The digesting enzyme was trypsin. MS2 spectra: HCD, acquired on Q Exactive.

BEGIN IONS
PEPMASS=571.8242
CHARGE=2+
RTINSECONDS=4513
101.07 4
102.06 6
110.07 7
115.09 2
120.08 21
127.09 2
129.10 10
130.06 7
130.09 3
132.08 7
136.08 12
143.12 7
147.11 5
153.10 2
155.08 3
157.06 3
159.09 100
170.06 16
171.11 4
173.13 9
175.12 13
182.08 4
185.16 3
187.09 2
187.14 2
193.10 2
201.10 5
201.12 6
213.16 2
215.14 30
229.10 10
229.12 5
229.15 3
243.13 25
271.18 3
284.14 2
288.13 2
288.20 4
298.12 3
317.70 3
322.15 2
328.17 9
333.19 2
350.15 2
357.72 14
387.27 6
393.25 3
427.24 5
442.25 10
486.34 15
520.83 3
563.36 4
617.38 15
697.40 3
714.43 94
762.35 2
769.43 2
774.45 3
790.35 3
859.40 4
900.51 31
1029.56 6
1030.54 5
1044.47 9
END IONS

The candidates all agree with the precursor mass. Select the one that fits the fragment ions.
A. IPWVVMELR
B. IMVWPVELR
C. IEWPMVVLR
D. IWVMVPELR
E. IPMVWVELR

(C)
How many b and y ions match? 3 for A, 3 for B, 10 for C, 3 for D and 3 for E.

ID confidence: confident
Interpreted peaks:
m/z 159.09: imm(W)
m/z 714.43: y_6
m/z 900.51: y_7
m/z 215.14: a_2
m/z 243.13: b_2
m/z 617.38: y_5
m/z 486.34: y_4
m/z 357.72: y_6^2+
m/z 175.12: y_1
m/z 442.25: y_7-17^2+
m/z 229.10: int PM
m/z 328.17: int PMV
m/z 387.27: y_3
m/z 1029.56: y_8
m/z 102.06: imm(E)
m/z 427.24: int PMVV
m/z 201.10: int PM-28
m/z 288.20: y_2
m/z 185.16: int VL-28
m/z 271.18: y_2-17
m/z 697.40: y_6-17
m/z 213.16: int VL
m/z 284.14: int WP